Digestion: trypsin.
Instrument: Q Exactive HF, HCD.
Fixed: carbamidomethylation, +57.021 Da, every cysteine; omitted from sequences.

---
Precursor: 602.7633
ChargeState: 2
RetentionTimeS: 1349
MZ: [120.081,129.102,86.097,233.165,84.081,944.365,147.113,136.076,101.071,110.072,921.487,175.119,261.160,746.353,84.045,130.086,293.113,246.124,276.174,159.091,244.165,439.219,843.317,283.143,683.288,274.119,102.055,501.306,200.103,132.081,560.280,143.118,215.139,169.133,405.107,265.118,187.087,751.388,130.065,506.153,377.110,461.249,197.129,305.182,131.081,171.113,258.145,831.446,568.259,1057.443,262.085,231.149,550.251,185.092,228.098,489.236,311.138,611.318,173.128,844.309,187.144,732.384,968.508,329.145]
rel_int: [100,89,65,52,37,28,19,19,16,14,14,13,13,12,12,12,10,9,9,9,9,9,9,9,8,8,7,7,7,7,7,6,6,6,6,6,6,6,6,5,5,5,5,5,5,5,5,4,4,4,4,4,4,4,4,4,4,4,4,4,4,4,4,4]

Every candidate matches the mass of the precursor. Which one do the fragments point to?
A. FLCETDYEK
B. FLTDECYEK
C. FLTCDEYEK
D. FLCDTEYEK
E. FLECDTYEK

(C)
The matched b and y ions number 5 for A, 6 for B, 8 for C, 6 for D and 5 for E.

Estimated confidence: 99%
Assigned peaks:
120.081,immonium F
129.102,y(1)-H2O
86.097,immonium L/I
233.165,a(2)
84.081,immonium K-NH3
944.365,y(7)
147.113,y(1)
136.076,immonium Y
261.160,b(2)
84.045,immonium E-H2O
130.086,y(1)-NH3
293.113,internal EY
439.219,y(3)
843.317,y(6)
683.288,y(5)
102.055,immonium E
215.139,internal LT
405.107,internal CDE
265.118,internal EY-CO
506.153,internal TCDE
377.110,internal TCD
197.129,internal LT-H2O
258.145,y(2)-H2O
568.259,y(4)
1057.443,y(8)
262.085,internal TC
550.251,y(4)-H2O
187.144,internal LT-CO